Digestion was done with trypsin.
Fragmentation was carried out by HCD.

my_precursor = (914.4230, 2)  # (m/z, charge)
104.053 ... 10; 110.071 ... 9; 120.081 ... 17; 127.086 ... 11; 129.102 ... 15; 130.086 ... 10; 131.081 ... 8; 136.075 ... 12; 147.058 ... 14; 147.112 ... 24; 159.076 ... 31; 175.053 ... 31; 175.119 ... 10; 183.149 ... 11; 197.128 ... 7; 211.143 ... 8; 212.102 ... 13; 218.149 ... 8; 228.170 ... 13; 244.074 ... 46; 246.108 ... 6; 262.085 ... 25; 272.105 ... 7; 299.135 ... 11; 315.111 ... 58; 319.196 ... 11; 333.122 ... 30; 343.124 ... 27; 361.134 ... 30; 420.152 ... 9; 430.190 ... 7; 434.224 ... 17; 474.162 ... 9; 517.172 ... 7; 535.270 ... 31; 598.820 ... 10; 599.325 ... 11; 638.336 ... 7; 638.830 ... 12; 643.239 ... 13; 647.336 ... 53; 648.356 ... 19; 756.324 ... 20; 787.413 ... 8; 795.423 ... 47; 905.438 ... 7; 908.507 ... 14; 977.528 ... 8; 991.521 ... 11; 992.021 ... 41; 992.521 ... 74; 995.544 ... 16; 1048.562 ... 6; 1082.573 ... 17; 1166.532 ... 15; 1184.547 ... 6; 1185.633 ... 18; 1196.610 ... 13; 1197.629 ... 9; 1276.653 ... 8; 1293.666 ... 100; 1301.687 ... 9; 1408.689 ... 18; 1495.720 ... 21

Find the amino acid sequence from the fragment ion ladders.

The 2+ precursor ion, m/z 914.4230, has neutral mass 1826.831 Da.

y series | from C-terminus | start H2O + H+ (19.018):
y1 147.112: +128.094 = K
y2 218.149: +71.037 = A
y3 319.196: +101.047 = T
y4 434.224: +115.028 = D
y5 535.270: +101.046 = T
y6 648.356: +113.086 = L/I
y7 795.423: +147.067 = F
y8 908.507: +113.084 = L/I
y9 995.544: +87.037 = S
y10 1082.573: +87.029 = S
y11 1196.610: +114.037 = N
y12 1293.666: +97.056 = P
y13 1408.689: +115.023 = D
y14 1495.720: +87.031 = S
What is left from the last y ion to MH+: 332.12 = an unassigned stretch

b-ion ladder, read starting at the N-terminus, from a single proton (1.007):
b 175.053: +174.046 = maybe S + S
b 262.085: +87.032 = S
b 333.122: +71.037 = A
b 420.152: +87.030 = S

Result: <174.046>SASDPNSSLFLTDTAK, incomplete where a mass is shown. Any L could be I.

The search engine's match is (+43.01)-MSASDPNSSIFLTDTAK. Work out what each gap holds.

(+43.01)-M accounts for the 174.046 gap (calc. 174.046).
The peptide's calculated mass is 1826.836 Da.

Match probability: 99%
Matched peaks: {"1293.666": "y12", "315.111": "b3-H2O", "647.336": "y12^2+", "795.423": "y7", "244.074": "b2-H2O", "175.053": "b1", "159.076": "SA internal", "535.270": "y5", "333.122": "b3", "361.134": "SASD internal", "262.085": "b2", "147.112": "y1", "1495.720": "y14", "648.356": "y6", "1408.689": "y13", "120.081": "Imm-F", "434.224": "y4", "1082.573": "y10", "995.544": "y9", "129.102": "y1-H2O", "147.058": "a1", "908.507": "y8", "1196.610": "y11", "212.102": "PN internal", "319.196": "y3", "299.135": "PNS internal", "130.086": "y1-NH3", "104.053": "Imm-M", "420.152": "b4", "977.528": "y9-H2O", "131.081": "SA-CO internal", "218.149": "y2", "517.172": "b5-H2O", "638.336": "y12-H2O^2+", "246.108": "SAS internal"}